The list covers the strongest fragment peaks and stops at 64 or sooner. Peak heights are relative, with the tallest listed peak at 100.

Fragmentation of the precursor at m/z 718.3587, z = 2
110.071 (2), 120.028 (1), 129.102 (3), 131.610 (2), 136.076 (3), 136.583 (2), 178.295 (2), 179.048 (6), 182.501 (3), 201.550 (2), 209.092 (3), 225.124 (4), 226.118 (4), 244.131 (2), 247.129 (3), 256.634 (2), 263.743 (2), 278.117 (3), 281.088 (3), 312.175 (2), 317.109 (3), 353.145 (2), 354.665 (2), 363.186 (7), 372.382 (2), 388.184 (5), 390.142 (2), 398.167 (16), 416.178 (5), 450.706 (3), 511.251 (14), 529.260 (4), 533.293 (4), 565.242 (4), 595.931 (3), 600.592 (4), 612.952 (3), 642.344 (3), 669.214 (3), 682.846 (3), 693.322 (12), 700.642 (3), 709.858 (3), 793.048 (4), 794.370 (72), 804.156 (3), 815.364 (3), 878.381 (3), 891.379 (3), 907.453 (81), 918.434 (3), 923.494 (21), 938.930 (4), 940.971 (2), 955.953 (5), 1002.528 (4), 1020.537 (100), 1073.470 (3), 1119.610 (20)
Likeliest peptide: GDGSVLLTC[Carbamidomethyl]GLTDK, 0.99
Mods: carbamidomethylation on C9
Elemental formula: C59H102N16O23S
Calculated monoisotopic mass: 1434.7024 Da
Error: +0.3 ppm
Cleavages seen: 7 of 13
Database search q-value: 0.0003
Observed mass: 1434.703 Da
Order not shown by the fragments: G1-S4, G10-L11, T12-K14
Labelled peaks: 129.102 -> y1-H2O+, 244.131 -> y2-H2O+, 317.109 -> b4+, 363.186 -> y3+, 388.184 -> a5+, 398.167 -> b5-H2O+, 416.178 -> b5+, 511.251 -> b6-H2O+, 529.260 -> b6+, 533.293 -> y5+, 642.344 -> b7+, 693.322 -> y6+, 794.370 -> y7+, 907.453 -> y8+, 1002.528 -> y9-H2O+, 1020.537 -> y9+, 1119.610 -> y10+

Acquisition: The sample derives from Mus musculus. Short-term expanded CD4+ T cells were lysed in n-dodecyl-β-maltoside buffer. Affinity purification was on Strep-Tactin beads with D-biotin elution, then tryptic digestion. Analysis was on an Orbitrap Fusion Lumos using DDA HCD for the spectral library and SWATH-MS for quantification. Experimental condition: material: CD4+ effector T cells; extract: Strep-Tactin affinity purification of PD-1 complexes. Digest: trypsin. Acquisition was done on Orbitrap Fusion Lumos. Note that fragments of known charge are reported as if singly charged.